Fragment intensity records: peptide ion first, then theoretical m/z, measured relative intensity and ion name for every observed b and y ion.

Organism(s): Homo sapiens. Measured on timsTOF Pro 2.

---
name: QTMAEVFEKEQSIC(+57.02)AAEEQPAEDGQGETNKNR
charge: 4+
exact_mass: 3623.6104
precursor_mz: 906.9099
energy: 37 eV
MZ: [230.11, 361.15, 432.19, 473.74, 502.25, 531.30, 559.76, 561.23, 597.28, 632.35, 660.30, 661.31, 708.33, 761.37, 761.39, 772.36, 807.37, 818.41, 836.88, 876.90, 901.40, 912.42, 936.41, 936.92, 972.44, 1003.49, 1041.46, 1052.45, 1064.51, 1109.00, 1118.52, 1152.51, 1154.02, 1247.56, 1408.64, 1415.65, 1543.71]
y: [26, 38, 14, 35, 39, 30, 52, 36, 43, 34, 100, 49, 55, 45, 24, 65, 32, 30, 36, 42, 39, 40, 20, 28, 63, 48, 24, 50, 24, 34, 32, 45, 37, 7, 13, 40, 15]
label: ["b2", "b3", "b4", "y8++", "y9++", "y4", "y10++", "b5", "b10++", "y5", "b6", "b11++", "y13++", "b13++", "y6", "y14++", "b7", "y7", "y15++", "b15++", "y16++", "b16++", "b8", "y17++", "y18++", "y9", "b18++", "y19++", "b9", "y20++", "y10", "y21++", "b20++", "y11", "b12", "y13", "y14"]

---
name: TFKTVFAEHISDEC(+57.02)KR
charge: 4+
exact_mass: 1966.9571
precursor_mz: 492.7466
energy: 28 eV
MZ: [303.21, 377.22, 454.22, 463.24, 478.27, 522.75, 592.29, 622.79, 696.32, 707.31, 745.86, 794.35, 897.43, 907.43, 1044.49, 1061.54, 1244.57]
y: [41, 29, 59, 58, 24, 63, 31, 46, 76, 37, 58, 100, 31, 31, 31, 48, 37]
label: ["y2", "b3", "y7++", "y3", "b4", "y8++", "y4", "y10++", "y11++", "y5", "y12++", "y6", "b15++", "y7", "y8", "b9", "y10"]

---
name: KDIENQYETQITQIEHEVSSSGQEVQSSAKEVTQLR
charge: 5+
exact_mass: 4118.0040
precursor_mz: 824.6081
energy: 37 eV
MZ: [446.21, 472.78, 486.26, 517.31, 561.26, 600.30, 616.38, 623.84, 625.29, 681.83, 728.36, 732.35, 737.90, 745.42, 801.93, 830.44, 873.95, 891.42, 917.45, 917.47, 960.98, 1010.52, 1020.46, 1075.04, 1100.03, 1118.62, 1121.51, 1143.55, 1143.57, 1187.06, 1208.09, 1249.57]
y: [68, 45, 49, 28, 35, 69, 34, 38, 42, 32, 100, 34, 36, 25, 42, 60, 40, 11, 31, 68, 52, 32, 55, 61, 54, 30, 6, 39, 29, 37, 41, 12]
label: ["b7++", "y8++", "b4", "y4", "b9++", "b5", "y5", "y11++", "b10++", "b11++", "b6", "b12++", "y13++", "y6", "y14++", "y15++", "y16++", "b7", "b15++", "y17++", "y18++", "y19++", "b8", "y20++", "b18++", "y10", "b9", "b19++", "y21++", "b20++", "y22++", "b10"]

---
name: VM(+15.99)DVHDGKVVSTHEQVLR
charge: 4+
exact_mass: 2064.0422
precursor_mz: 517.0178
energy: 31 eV
MZ: [288.20, 362.14, 441.74, 461.21, 485.26, 515.33, 534.79, 584.33, 644.37, 676.89, 713.29, 734.40, 770.31, 781.43, 802.93, 852.46, 882.48, 898.41, 909.98, 969.51, 1068.58, 1167.65, 1295.74, 1467.79]
y: [18, 51, 90, 29, 9, 94, 99, 63, 100, 50, 43, 45, 61, 88, 90, 45, 61, 41, 56, 39, 21, 60, 16, 26]
label: ["y2", "b3", "y7++", "b4", "y8++", "y4", "y9++", "y10++", "y5", "y12++", "b6", "y13++", "b7", "y6", "y14++", "y15++", "y7", "b8", "y16++", "y8", "y9", "y10", "y11", "y13"]

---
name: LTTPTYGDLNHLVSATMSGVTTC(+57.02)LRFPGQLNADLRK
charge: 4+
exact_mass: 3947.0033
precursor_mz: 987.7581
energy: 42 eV
MZ: [416.30, 531.32, 663.84, 677.35, 707.90, 716.40, 756.89, 829.49, 844.46, 849.40, 894.98, 945.50, 951.97, 962.48, 995.04, 1023.55, 1067.07, 1080.54, 1132.59, 1183.11, 1211.07, 1213.58, 1218.63, 1258.69, 1262.14, 1311.68, 1368.22, 1493.77]
y: [87, 70, 47, 57, 66, 62, 100, 8, 82, 19, 35, 90, 10, 10, 22, 57, 37, 52, 66, 75, 11, 50, 58, 25, 46, 61, 86, 59]
label: ["y3", "y4", "b12++", "b6", "y12++", "y6", "b14++", "y7", "y14++", "b8", "y15++", "y16++", "b18++", "b9", "y17++", "y18++", "y19++", "b21++", "y20++", "y21++", "b23++", "b11", "y22++", "y11", "y23++", "y24++", "y25++", "y27++"]

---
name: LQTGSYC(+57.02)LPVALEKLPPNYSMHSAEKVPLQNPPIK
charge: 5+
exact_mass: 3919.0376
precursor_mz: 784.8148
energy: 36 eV
MZ: [242.15, 260.20, 343.20, 400.22, 454.30, 487.25, 568.35, 696.40, 779.44, 809.49, 810.35, 888.48, 906.54, 923.43, 934.50, 991.52, 1005.61, 1075.56, 1116.57, 1124.08, 1133.70, 1180.63, 1250.62]
y: [27, 42, 22, 37, 100, 35, 28, 28, 60, 27, 30, 18, 54, 42, 52, 13, 50, 36, 52, 34, 42, 31, 30]
label: ["b2", "y2", "b3", "b4", "y4", "b5", "y5", "y6", "y14++", "y7", "b7", "y16++", "y8", "b8", "b17++", "b18++", "y9", "y19++", "b20++", "y20++", "y10", "y21++", "b22++"]

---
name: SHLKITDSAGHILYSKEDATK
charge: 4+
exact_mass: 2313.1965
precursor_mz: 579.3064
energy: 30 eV
MZ: [319.20, 338.18, 398.22, 434.22, 466.28, 505.77, 563.27, 574.30, 630.84, 681.36, 687.38, 691.36, 760.39, 768.91, 778.39, 795.44, 812.43, 817.90, 868.43, 876.48, 924.97, 941.46, 1010.53, 1054.54, 1304.68]
y: [14, 34, 55, 55, 72, 63, 32, 6, 58, 74, 51, 36, 20, 100, 58, 25, 55, 33, 34, 14, 47, 39, 80, 18, 30]
label: ["y3", "b3", "b7++", "y4", "b4", "b10++", "y5", "b11++", "b12++", "y12++", "b13++", "y6", "y14++", "b14++", "y7", "b7", "b15++", "y15++", "y16++", "b16++", "y17++", "y8", "b10", "y9", "y11"]

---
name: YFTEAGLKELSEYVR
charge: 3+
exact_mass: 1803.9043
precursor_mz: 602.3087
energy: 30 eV
MZ: [311.14, 437.25, 566.29, 568.82, 597.33, 632.85, 653.33, 697.37, 747.89, 766.41, 821.43, 895.45, 1023.55, 1039.51, 1136.63, 1152.59, 1193.65, 1264.69]
y: [56, 39, 27, 67, 77, 100, 39, 34, 86, 23, 36, 49, 14, 22, 58, 16, 11, 19]
label: ["b2", "y3", "y4", "y9++", "y10++", "y11++", "y5", "y12++", "y13++", "y6", "y14++", "y7", "y8", "b9", "y9", "b10", "y10", "y11"]

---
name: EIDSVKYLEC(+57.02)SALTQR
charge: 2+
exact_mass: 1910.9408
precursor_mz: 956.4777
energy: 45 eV
MZ: [404.23, 445.19, 517.31, 544.26, 588.35, 672.36, 675.38, 835.41, 835.42, 948.50, 964.45, 1077.54, 1077.55, 1240.60, 1368.69]
y: [60, 100, 65, 55, 48, 69, 42, 50, 55, 19, 47, 64, 54, 21, 33]
label: ["y3", "b4", "y4", "b5", "y5", "b6", "y6", "y7", "b7", "b8", "y8", "y9", "b9", "y10", "y11"]

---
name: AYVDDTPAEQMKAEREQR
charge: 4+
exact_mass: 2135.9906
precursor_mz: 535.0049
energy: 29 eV
MZ: [432.22, 588.30, 588.32, 652.82, 688.34, 717.36, 736.87, 787.39, 788.40, 844.90, 902.42]
y: [47, 87, 72, 47, 31, 31, 31, 43, 47, 100, 61]
label: ["y3", "y9++", "y4", "y10++", "y11++", "y5", "y12++", "y13++", "y6", "y14++", "y15++"]